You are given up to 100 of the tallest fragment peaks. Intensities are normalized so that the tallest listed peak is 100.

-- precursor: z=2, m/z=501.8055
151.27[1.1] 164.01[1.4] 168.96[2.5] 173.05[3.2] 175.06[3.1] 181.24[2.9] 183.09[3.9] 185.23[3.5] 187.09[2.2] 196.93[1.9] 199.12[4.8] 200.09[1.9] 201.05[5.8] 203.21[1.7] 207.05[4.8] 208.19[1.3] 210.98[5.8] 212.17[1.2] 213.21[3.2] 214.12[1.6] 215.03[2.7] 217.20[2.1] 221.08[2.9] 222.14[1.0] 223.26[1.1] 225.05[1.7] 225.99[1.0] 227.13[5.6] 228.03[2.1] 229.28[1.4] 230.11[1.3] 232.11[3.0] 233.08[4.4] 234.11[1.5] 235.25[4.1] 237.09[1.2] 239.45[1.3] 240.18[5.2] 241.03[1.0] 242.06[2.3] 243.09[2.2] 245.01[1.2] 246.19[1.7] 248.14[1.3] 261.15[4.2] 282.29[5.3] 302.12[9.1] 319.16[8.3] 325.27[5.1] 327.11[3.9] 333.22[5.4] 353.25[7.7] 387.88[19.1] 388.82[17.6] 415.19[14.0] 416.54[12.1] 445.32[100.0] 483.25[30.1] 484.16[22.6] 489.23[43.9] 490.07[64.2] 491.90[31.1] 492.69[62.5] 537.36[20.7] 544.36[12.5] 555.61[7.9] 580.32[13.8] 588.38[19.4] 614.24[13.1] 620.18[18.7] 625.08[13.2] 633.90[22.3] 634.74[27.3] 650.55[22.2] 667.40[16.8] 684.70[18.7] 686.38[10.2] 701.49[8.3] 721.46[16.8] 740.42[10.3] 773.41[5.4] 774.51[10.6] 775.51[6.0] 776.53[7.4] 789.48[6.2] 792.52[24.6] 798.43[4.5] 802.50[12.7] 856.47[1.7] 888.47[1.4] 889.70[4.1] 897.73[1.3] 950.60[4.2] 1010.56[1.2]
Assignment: LPAALEQVR(+6.02)
How sure: firm
Competing matches: none close
Modifications: a heavy SILAC label on R9
Chemical formula: C38[13C]6H77N13O13
Monoisotopic mass: 1001.5965 Da
Error: -0.1 ppm
Matched intensity: 32%
Neutral mass: 1001.596 Da
Assignments: 181.24 y1, 537.36 y4, 650.55 y5, 721.46 y6, 792.52 y7, 889.70 y8, 445.32 y8++, 282.29 b3, 353.25 b4, 774.51 y7-H2O, 387.88 y7-H2O++, 183.09 a2, 325.27 a4, 492.69 precursor-H2O++

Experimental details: The sample under study is from Homo sapiens. Conditions of this sample: strain: Flp-In T-REx 293; material: cells; time: 3 h induction. The peptides result from digestion with trypsin. Which instrument? LTQ Orbitrap Elite. The fragment scans are low resolution (about ±0.5 m/z).